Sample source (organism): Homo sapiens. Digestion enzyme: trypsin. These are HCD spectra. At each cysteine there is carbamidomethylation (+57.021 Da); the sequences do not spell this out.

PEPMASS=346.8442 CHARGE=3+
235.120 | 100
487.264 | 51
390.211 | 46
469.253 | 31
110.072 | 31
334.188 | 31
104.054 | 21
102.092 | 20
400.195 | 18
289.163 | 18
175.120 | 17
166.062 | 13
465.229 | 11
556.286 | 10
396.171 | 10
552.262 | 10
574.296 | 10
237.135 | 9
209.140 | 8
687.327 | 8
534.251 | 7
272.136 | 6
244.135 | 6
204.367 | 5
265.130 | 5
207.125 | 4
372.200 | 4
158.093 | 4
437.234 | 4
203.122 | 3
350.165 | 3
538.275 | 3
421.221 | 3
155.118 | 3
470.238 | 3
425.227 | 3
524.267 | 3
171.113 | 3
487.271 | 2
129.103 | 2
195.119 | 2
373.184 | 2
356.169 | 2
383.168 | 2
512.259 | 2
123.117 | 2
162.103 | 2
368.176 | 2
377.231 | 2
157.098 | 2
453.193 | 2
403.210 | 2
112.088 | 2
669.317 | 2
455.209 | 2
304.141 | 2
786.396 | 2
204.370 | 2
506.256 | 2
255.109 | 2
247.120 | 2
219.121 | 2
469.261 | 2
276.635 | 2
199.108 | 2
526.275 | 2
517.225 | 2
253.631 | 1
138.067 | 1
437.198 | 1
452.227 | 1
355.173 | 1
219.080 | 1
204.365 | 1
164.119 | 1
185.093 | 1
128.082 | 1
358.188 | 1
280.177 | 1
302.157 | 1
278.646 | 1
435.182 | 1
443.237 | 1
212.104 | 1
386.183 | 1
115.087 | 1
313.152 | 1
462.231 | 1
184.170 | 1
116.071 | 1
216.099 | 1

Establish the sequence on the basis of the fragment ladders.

In neutral form, the 3+ precursor at m/z 346.8442 has a mass of 1037.511 Da.

We read the y series from the C-terminus, starting from water plus a proton (19.018):
y1 175.120: +156.102 = R
y2 289.163: +114.043 = N
y3 390.211: +101.048 = T
y4 487.264: +97.053 = P
y5 574.296: +87.032 = S
What remains between the final y ion and the whole peptide (MH+)? 464.22 = an unread stretch

Reading from the N-terminal end, the b series starts at a proton (1.007):
b2 235.120: +234.113 = a gap (could be A + Y, or F + S, or H + P, in either order)
b3 334.188: +99.068 = V
b4 465.229: +131.041 = M
b5 552.262: +87.033 = S

The steps fix <234.113>VMSPTNR, where a mass stands for residues that they leave open.

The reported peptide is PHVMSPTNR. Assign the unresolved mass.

Gap 234.113 -> PH (234.112)
Total: 1037.508 Da calculated, 1037.511 Da from the precursor.

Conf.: very strong, 99%
Explained peaks: [(104.054, "Imm-M"), (110.072, "Imm-H"), (112.088, "Imm-R-NH3"), (157.098, "int. SP-CO"), (158.093, "y1-NH3"), (171.113, "int. PT-CO"), (175.120, "y1"), (185.093, "int. SP"), (199.108, "int. PT"), (207.125, "a2"), (209.140, "int. HV-CO"), (216.099, "int. TN"), (219.080, "int. MS"), (235.120, "b2"), (237.135, "int. HV"), (244.135, "y4++"), (272.136, "y2-NH3"), (276.635, "b5++"), (278.646, "y5-H2O++"), (289.163, "y2"), (313.152, "int. PTN"), (334.188, "b3"), (368.176, "int. HVM"), (372.200, "y3-H2O"), (373.184, "y3-NH3"), (390.211, "y3"), (437.234, "a4"), (455.209, "int. HVMS"), (462.231, "y8-H2O++"), (465.229, "b4"), (469.253, "y4-H2O"), (470.238, "y4-NH3"), (487.264, "y4"), (524.267, "a5"), (534.251, "b5-H2O"), (552.262, "b5"), (556.286, "y5-H2O"), (574.296, "y5"), (687.327, "y6-H2O"), (786.396, "y7-H2O")]